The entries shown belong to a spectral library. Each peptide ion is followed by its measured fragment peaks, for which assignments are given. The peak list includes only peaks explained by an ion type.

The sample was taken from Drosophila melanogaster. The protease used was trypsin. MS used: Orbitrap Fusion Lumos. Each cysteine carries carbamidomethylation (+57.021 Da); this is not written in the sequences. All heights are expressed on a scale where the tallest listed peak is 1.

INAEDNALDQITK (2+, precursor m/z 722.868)
  (129.102) 0.14 [y1-H2O+]
  (228.133) 0.44 [b2+]
  (248.160) 0.11 [y2+]
  (299.166) 0.21 [b3+]
  (604.333) 0.23 [y5+]
  (717.407) 0.33 [y6+]
  (788.443) 0.24 [y7+]
  (1017.515) 0.97 [y9+]
  (1146.559) 0.83 [y10+]
  (1217.592) 1.00 [y11+]
Chance of being right: 99%

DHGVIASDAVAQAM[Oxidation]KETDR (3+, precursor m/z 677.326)
  (225.099) 0.14 [a2+]
  (253.093) 0.52 [b2+]
  (310.115) 0.25 [b3+]
  (409.183) 0.22 [b4+]
  (522.270) 0.13 [b5+]
  (719.324) 0.16 [y13++]
  (779.393) 0.29 [y15-CH4SO++]
  (795.374) 0.31 [b8+]
  (811.393) 0.44 [y15++]
  (811.880) 0.24 [b16-NH3++]
  (866.400) 0.49 [b9+]
  (994.477) 0.26 [y8+]
  (1065.487) 0.29 [y9+]
  (1508.709) 0.44 [y14+]
  (1777.858) 1.00 [y17+]
Chance of being right: 99%